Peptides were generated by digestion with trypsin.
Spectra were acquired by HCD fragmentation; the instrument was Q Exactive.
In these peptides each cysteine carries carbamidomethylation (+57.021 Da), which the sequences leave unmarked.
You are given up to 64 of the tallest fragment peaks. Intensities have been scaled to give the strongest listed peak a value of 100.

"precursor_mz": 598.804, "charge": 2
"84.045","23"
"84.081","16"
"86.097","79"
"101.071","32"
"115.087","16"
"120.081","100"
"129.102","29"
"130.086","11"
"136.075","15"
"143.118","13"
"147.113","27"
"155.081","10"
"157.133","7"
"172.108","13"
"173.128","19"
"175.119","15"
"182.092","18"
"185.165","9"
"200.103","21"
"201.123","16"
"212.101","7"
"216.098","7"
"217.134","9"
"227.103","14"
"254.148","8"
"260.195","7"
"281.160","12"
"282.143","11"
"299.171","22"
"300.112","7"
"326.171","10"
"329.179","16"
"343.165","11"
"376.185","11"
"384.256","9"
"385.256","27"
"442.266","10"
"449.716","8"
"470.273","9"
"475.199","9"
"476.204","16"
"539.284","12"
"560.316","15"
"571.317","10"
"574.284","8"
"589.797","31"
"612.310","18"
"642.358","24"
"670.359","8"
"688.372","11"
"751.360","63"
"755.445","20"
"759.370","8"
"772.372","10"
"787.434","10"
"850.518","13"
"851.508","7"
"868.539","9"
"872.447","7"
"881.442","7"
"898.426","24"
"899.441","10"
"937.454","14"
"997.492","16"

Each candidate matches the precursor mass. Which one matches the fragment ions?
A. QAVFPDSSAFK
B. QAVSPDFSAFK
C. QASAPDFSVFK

Candidate A. Tally of matched b and y ions: 9 for A, 6 for B and 3 for C.

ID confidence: 99%
Labelled peaks:
| m/z | ion |
|---|---|
| 147.113 | y1 |
| 539.284 | y5 |
| 751.360 | y7 |
| 376.185 | y7^2 |
| 898.426 | y8 |
| 449.716 | y8^2 |
| 997.492 | y9 |
| 200.103 | b2 |
| 299.171 | b3 |
| 129.102 | y1-H2O |
| 130.086 | y1-NH3 |
| 182.092 | b2-H2O |
| 281.160 | b3-H2O |
| 282.143 | b3-NH3 |
| 101.071 | a1 |
| 172.108 | a2 |
| 589.797 | precursor-H2O^2 |
| 84.045 | imm(Q-NH3) |
| 84.081 | imm(K-NH3) |
| 120.081 | imm(F) |